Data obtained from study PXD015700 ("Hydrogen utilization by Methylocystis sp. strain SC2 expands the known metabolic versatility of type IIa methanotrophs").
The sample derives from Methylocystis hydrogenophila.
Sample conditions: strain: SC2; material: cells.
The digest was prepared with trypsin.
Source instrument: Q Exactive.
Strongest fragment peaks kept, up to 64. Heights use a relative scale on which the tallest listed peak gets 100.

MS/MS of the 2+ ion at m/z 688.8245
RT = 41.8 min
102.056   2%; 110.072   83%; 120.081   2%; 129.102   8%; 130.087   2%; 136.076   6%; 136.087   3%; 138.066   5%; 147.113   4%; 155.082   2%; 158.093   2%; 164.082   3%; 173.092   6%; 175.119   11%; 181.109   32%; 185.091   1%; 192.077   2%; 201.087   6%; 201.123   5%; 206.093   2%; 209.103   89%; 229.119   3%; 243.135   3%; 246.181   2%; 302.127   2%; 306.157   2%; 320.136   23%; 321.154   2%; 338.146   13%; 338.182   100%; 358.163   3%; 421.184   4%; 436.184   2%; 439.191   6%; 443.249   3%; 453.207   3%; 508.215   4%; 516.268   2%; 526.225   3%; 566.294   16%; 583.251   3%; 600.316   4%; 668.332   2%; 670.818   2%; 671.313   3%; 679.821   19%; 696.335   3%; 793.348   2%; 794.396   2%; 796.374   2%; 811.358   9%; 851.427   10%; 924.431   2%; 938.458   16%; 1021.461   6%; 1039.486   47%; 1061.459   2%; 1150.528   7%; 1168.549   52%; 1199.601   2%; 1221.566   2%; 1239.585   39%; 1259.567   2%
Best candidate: HAETSGLDIDYR (99%)
Chemical formula: C58H89N17O22 | Calculated mass: 1375.6368 Da | Precursor mass error: -1.7 ppm | Intensity explained: 84% | Backbone bonds with an ion: 11 of 11 | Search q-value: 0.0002 | Protein: Ubiquinone biosynthesis O-methyltransferase (ubiG, A0ABX6END4) | Location: 113-124 | Residues the ladder does not order: none
Assignments: 175.119 (y1+), 338.182 (y2+), 453.207 (y3+), 566.294 (y4+), 851.427 (y7+), 938.458 (y8+), 1168.549 (y10+), 1239.585 (y11+), 209.103 (b2+), 338.146 (b3+), 439.191 (b4+), 526.225 (b5+), 583.251 (b6+), 696.335 (b7+), 811.358 (b8+), 158.093 (y1-NH3+), 321.154 (y2-NH3+), 436.184 (y3-NH3+), 1150.528 (y10-H2O+), 1221.566 (y11-H2O+), 320.136 (b3-H2O+), 421.184 (b4-H2O+), 508.215 (b5-H2O+), 793.348 (b8-H2O+), 1021.461 (b10-H2O+), 181.109 (a2+), 668.332 (a7+), 679.821 (parent-H2O++), 173.092 (AE-CO internal), 201.087 (AE internal), 201.123 (LD-CO internal), 229.119 (LD internal), 102.056 (E immonium), 110.072 (H immonium), 136.076 (Y immonium)